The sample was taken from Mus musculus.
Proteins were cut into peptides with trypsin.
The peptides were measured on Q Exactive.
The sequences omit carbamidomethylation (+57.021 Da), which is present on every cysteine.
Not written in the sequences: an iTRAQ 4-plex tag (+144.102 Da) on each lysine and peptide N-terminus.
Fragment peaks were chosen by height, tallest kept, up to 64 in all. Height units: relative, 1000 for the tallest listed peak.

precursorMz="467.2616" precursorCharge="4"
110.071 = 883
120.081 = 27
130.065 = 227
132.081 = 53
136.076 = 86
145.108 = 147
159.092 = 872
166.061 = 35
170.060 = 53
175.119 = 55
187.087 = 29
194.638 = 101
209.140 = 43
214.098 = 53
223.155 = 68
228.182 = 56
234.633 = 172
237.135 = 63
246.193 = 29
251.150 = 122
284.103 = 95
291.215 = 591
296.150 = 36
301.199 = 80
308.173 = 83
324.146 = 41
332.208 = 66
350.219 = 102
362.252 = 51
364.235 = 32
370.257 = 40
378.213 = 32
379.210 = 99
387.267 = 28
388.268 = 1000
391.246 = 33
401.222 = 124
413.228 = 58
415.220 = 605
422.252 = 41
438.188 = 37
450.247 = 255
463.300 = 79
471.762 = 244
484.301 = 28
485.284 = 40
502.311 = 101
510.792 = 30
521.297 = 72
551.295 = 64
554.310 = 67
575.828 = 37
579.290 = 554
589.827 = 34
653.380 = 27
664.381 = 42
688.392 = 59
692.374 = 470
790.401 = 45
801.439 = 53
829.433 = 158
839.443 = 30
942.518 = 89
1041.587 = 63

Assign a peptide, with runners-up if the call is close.
YAAELHLVHWNPK
Probability correct: 99%
Other possibilities: none

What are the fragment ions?
291.215: y1; 388.268: y2; 194.638: y2^2; 502.311: y3; 688.392: y4; 413.228: y5^2; 308.173: b1; 379.210: b2; 450.247: b3; 579.290: b4; 692.374: b5; 829.433: b6; 415.220: b6^2; 942.518: b7; 471.762: b7^2; 1041.587: b8; 521.297: b8^2; 589.827: b9^2; 370.257: y2-H2O; 484.301: y3-H2O; 485.284: y3-NH3; 510.792: y7-NH3^2; 422.252: a3; 551.295: a4; 664.381: a5; 801.439: a6; 209.140: VH-CO internal; 223.155: LH-CO internal; 237.135: VH internal; 251.150: LH internal; 296.150: HW-CO internal; 324.146: HW internal; 350.219: HLV internal; 364.235: LHL internal; 438.188: HWN internal; 463.300: LHLV internal; 110.071: Imm-H; 136.076: Imm-Y; 159.092: Imm-W; 145.108: cleaved tag